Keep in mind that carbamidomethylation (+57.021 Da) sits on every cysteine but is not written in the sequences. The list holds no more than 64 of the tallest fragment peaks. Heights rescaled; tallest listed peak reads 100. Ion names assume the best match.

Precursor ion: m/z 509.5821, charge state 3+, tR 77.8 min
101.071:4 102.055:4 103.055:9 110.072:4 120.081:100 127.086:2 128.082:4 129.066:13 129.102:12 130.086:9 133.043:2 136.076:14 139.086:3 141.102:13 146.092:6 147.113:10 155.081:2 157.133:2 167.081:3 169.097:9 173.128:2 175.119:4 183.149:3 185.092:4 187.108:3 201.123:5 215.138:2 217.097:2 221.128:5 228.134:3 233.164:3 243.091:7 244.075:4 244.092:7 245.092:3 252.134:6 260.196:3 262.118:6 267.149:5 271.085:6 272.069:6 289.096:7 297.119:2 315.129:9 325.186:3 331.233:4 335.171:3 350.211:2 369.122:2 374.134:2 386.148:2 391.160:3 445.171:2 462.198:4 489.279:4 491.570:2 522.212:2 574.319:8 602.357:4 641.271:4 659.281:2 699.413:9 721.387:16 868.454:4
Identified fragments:
m/z 147.11: y1
m/z 260.20: y2
m/z 331.23: y3
m/z 574.32: y5
m/z 721.39: y6
m/z 868.45: y7
m/z 289.10: b2
m/z 386.15: b3
m/z 659.28: b6
m/z 129.10: y1-H2O
m/z 130.09: y1-NH3
m/z 271.09: b2-H2O
m/z 272.07: b2-NH3
m/z 369.12: b3-NH3
m/z 641.27: b6-H2O
m/z 101.07: a1
m/z 141.10: int. PA-CO
m/z 169.10: int. PA
m/z 244.09: int. NE
m/z 262.12: int. FN
m/z 297.12: int. NEA-H2O
m/z 315.13: int. NEA
m/z 391.16: int. FNE
m/z 462.20: int. FNEA
m/z 102.06: immonium E
m/z 120.08: immonium F
m/z 133.04: immonium C(cam)
Rank 1: QCPATTFFNEAIK, 99%
Modified residues: only the fixed ones
Molecular formula: C68H103N17O21S
Calculated mass: 1525.7235 Da
Explained intensity: 63%
Backbone bonds with an ion: 8 of 12

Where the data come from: organism=Brugia malayi. Sample conditions: material: microfilariae; time: microfilariae; treatment: PNGase F deglycosylation in 18O water; extract: total tryptic peptides (no enrichment). Digestion enzyme: trypsin. The measurements used Q Exactive as the mass spectrometer and HCD for fragmentation.